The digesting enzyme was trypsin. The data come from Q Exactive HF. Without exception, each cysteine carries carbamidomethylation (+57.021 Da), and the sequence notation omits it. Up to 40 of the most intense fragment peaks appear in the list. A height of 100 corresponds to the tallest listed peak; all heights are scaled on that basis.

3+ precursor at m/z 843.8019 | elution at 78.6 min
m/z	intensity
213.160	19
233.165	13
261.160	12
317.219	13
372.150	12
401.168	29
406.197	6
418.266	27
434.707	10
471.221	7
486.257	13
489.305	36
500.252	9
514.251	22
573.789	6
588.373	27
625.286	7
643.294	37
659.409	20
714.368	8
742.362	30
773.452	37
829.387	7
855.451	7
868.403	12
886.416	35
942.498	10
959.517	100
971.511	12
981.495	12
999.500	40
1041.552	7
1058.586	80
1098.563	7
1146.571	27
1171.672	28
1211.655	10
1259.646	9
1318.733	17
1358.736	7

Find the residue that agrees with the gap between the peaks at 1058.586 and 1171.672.
Gap: 113.086 | Match: leucine or isoleucine (L/I) | Residue mass: 113.084

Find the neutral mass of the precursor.
It is 2528.384 Da, since (m/z − 1.00728) × 3 gives that value.

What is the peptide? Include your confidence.
- LVPSTDIEVSGLFLVDANAVATGLK | 98%

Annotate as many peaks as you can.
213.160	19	b2
233.165	13	int LF-CO
261.160	12	int LF
317.219	13	y3
372.150	12	int DANA
401.168	29	int PSTD
406.197	6	unassigned
418.266	27	y4
434.707	10	unassigned
471.221	7	unassigned
486.257	13	unassigned
489.305	36	y5
500.252	9	unassigned
514.251	22	int PSTDI
573.789	6	unassigned
588.373	27	y6
625.286	7	unassigned
643.294	37	int PSTDIE
659.409	20	y7
714.368	8	unassigned
742.362	30	unassigned
773.452	37	y8
829.387	7	unassigned
855.451	7	b8
868.403	12	unassigned
886.416	35	unassigned
942.498	10	y10-NH3
959.517	100	y10
971.511	12	unassigned
981.495	12	unassigned
999.500	40	unassigned
1041.552	7	b10
1058.586	80	y11
1098.563	7	b11
1146.571	27	unassigned
1171.672	28	y12
1211.655	10	b12
1259.646	9	unassigned
1318.733	17	y13
1358.736	7	b13

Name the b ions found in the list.
b2, b8, b10, b11, b12 and b13.